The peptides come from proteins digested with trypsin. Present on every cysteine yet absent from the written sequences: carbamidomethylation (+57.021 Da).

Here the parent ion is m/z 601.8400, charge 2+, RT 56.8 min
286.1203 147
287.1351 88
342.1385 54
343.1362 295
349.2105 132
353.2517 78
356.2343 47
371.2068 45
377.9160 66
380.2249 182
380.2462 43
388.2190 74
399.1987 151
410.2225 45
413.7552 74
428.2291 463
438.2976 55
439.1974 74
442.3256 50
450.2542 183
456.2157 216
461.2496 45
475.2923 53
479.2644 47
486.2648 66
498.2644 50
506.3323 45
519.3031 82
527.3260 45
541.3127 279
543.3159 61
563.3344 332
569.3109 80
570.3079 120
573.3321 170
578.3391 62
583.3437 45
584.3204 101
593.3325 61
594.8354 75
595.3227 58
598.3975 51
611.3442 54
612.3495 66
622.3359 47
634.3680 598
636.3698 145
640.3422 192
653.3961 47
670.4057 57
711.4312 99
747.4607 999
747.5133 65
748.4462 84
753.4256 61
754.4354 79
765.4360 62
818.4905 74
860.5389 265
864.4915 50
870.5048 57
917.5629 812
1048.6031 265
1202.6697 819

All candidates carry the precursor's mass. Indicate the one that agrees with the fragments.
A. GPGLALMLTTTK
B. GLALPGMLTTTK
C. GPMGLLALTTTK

C

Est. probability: 0.99
Peak identities:
b3 286.1203
y3 349.2105
y4 450.2542
a6 541.3127
y5 563.3344
b6 569.3109
y11^2+ 573.3321
p-NH3^2+ 593.3325
a7 612.3495
b7-H2O 622.3359
y6 634.3680
b7 640.3422
y7 747.4607
b8 753.4256
y8 860.5389
y9 917.5629
y10 1048.6031
p 1202.6697